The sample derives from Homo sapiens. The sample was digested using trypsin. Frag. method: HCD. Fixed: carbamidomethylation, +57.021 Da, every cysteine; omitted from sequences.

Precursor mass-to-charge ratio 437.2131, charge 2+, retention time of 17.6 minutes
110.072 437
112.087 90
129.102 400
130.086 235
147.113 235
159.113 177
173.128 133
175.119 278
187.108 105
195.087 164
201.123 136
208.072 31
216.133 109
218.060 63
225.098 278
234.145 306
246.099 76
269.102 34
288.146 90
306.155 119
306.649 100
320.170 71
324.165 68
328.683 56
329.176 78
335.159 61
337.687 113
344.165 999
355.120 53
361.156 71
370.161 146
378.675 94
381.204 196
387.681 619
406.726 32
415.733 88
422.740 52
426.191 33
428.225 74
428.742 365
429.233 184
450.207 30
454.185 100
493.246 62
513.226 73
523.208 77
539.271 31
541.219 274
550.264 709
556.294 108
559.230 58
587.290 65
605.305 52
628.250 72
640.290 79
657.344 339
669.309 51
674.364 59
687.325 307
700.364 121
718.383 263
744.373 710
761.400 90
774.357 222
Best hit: VSHGCVSK
Confidence in the match: secure, 99%
PTMs: only the fixed ones; Error: -6.6 ppm; Explained intensity: 59%; Bonds covered: 7 of 7
Peaks accounted for:
147.11,y1 +K
234.15,y2 +S
493.25,y4 +CV
550.26,y5 +G
687.33,y6 +H
344.17,y6(2+)
774.36,y7 +S
387.68,y7(2+)
187.11,b2 +VS
324.17,b3 +H
541.22,b5 +GC
640.29,b6 +V
129.10,y1-H2O
130.09,y1-NH3
216.13,y2-H2O
669.31,y6-H2O
335.16,y6-H2O(2+)
378.68,y7-H2O(2+)
306.16,b3-H2O
523.21,b5-H2O
159.11,a2
513.23,a5
195.09,internal HG
218.06,internal GC
225.10,internal SH
355.12,internal HGC
454.19,internal HGCV
110.07,imm H